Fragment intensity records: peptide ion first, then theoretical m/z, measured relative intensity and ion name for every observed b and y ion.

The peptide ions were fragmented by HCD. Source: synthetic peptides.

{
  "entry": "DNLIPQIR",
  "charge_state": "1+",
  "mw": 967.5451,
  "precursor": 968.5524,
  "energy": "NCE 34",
  "peaks": [[853.525, 999, "y7"], [794.441, 10, "b7"], [739.482, 41, "y6"], [681.357, 13, "b6"], [626.398, 54, "y5"], [553.298, 7, "b5"], [513.314, 379, "y4"], [456.245, 65, "b4"], [416.262, 9, "y3"], [343.161, 414, "b3"], [288.203, 52, "y2"], [230.077, 348, "b2"], [175.119, 300, "y1"]]
}

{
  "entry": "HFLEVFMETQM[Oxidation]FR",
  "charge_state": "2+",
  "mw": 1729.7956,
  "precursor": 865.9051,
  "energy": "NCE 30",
  "peaks": [[1593.744, 103, "y12"], [1446.676, 432, "y11"], [1333.592, 210, "y10"], [1204.549, 181, "y9"], [1105.480, 325, "y8"], [958.412, 157, "y7"], [904.439, 23, "b7"], [827.372, 74, "y6"], [773.398, 88, "b6"], [698.329, 33, "y5"], [626.330, 191, "b5"], [597.281, 25, "y4"], [527.261, 290, "b4"], [398.219, 185, "b3"], [322.187, 21, "y2"], [285.135, 999, "b2"], [175.119, 76, "y1"]]
}

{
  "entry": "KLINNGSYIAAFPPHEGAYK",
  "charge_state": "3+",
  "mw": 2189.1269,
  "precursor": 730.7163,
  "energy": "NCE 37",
  "peaks": [[1187.584, 221, "y11"], [1145.631, 166, "b11"], [1045.510, 183, "y9"], [1003.557, 275, "b9"], [898.442, 999, "y8"], [890.473, 624, "b8"], [801.389, 825, "y7"], [727.410, 178, "b7"], [704.336, 393, "y6"], [449.725, 513, "y8²⁺"], [401.198, 255, "y7²⁺"], [352.672, 161, "y6²⁺"], [310.176, 210, "y2"], [242.186, 155, "b2"], [147.113, 888, "y1"]]
}

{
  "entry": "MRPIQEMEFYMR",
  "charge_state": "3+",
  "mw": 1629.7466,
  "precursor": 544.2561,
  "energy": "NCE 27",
  "peaks": [[1133.475, 26, "y8"], [1015.470, 144, "b8"], [1005.417, 288, "y7"], [886.427, 208, "b7"], [876.374, 307, "y6"], [755.387, 845, "b6"], [750.360, 56, "y11²⁺"], [745.334, 999, "y5"], [672.310, 28, "y10²⁺"], [626.344, 308, "b5"], [616.291, 869, "y4"], [508.239, 63, "b8²⁺"], [498.286, 373, "b4"], [469.223, 438, "y3"], [443.717, 86, "b7²⁺"], [438.691, 62, "y6²⁺"], [378.197, 362, "b6²⁺"], [313.676, 301, "b5²⁺"], [308.649, 63, "y4²⁺"], [306.159, 179, "y2"], [288.149, 147, "b2"], [235.115, 30, "y3²⁺"], [175.119, 190, "y1"]]
}

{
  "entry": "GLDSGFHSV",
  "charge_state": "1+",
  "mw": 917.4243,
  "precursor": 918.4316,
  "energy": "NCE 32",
  "peaks": [[801.353, 227, "b8"], [714.321, 603, "b7"], [633.299, 258, "y6"], [342.177, 999, "y3"]]
}

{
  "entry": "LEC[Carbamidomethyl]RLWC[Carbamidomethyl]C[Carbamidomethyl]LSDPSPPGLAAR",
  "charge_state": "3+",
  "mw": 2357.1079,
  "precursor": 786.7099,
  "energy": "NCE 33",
  "peaks": [[1493.633, 119, "b11"], [1178.490, 50, "b8"], [1067.548, 132, "y11"], [1018.460, 72, "b7"], [980.516, 69, "y10"], [865.489, 999, "y9"], [858.429, 157, "b6"], [768.436, 148, "y8"], [681.404, 456, "y7"], [672.350, 123, "b5"], [589.749, 17, "b8²⁺"], [584.352, 315, "y6"], [559.266, 73, "b4"], [509.733, 44, "b7²⁺"], [487.299, 51, "y5"], [433.248, 45, "y9²⁺"], [429.718, 18, "b6²⁺"], [384.722, 16, "y8²⁺"], [341.206, 647, "y7²⁺"], [317.193, 16, "y3"], [292.679, 122, "y6²⁺"], [243.134, 55, "b2"], [175.119, 60, "y1"]]
}